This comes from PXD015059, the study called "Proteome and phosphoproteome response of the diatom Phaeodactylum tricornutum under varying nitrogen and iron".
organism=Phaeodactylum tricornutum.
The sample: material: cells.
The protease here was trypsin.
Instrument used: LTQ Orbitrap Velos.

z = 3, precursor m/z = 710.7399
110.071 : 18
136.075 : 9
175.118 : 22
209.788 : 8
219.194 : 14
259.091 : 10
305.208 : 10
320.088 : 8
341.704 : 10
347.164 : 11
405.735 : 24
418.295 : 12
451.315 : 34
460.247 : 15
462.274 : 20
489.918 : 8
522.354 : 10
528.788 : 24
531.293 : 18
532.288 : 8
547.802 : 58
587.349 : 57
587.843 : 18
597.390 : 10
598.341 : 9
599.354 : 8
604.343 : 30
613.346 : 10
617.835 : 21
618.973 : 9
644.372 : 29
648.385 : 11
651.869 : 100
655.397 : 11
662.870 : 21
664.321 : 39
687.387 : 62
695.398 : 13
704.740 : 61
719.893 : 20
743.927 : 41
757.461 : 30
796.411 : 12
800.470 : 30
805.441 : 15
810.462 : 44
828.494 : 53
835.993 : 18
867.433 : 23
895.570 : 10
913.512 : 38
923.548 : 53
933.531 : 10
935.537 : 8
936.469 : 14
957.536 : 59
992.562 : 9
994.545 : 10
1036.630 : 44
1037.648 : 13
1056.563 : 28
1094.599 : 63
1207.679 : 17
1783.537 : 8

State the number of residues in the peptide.
16 residues long.

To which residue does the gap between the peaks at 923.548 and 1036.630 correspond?
Delta = 113.082; match: leucine or isoleucine (L/I) (residue mass 113.084).

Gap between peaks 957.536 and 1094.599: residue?
Taking the difference yields 137.063, in agreement with histidine (H), residue mass 137.059.

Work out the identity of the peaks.
b8²⁺: 651.87
y10: 1094.60
b9²⁺: 687.39
p-H2O³⁺: 704.74
y9: 957.54
y10²⁺: 547.80
b7²⁺: 587.35
b5: 923.55
y8: 828.49
b4: 810.46
b6: 1036.63
b10²⁺: 743.93
b11²⁺: 800.47
y7: 757.46
y11²⁺: 604.34
y6: 644.37
y1: 175.12
b12²⁺: 835.99
y5: 531.29
immonium H: 110.07
y11: 1207.68
y4: 460.25
y3: 347.16
immonium Y: 136.08

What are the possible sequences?
(itraq8)-TYLQIIHEAILALGDR
Conf.: 99%